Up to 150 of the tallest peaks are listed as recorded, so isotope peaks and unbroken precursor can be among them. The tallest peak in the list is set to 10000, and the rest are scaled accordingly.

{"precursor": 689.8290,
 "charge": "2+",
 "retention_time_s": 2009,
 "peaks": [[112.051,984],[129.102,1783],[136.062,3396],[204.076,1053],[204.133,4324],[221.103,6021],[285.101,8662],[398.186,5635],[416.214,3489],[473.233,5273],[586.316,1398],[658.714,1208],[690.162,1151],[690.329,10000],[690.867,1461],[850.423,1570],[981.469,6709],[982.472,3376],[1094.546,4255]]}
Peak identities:
- b2, 285.101
- y9, 981.469
- b2-CH4SO, 221.103
- b3, 398.186
- y5, 473.233
- y2, 204.133
- y10, 1094.546
- y4, 416.214
- y9 13C, 982.472
- y1-H2O, 129.102
- y8, 850.423
- y6, 586.316
ID: M[Oxidation]HLMYTLGPDGK (98%)
Modified residues: oxidation on M1 | Elemental formula: C60H95N15O18S2 | Precursor error: +1.0 ppm | Matched intensity: 73% | Bonds covered: 7 of 11 | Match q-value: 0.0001 | Protein match: H/ACA ribonucleoprotein complex subunit NOP10 (NOP10, Q6Q547) | Position in protein: 1-12 | Observed mass: 1377.643 Da

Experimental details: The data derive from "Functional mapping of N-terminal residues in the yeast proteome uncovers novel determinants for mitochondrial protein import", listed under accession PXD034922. The sample was prepared from Saccharomyces cerevisiae. Experimental condition: strain: BY4741; material: cells; genotype: NAT3-protein A tagged; treatment: bait Nat3p (NatB); extract: IgG affinity purification of translating ribosomes (sel-TRAP). The digestion used trypsin. Setup: Q Exactive, HCD.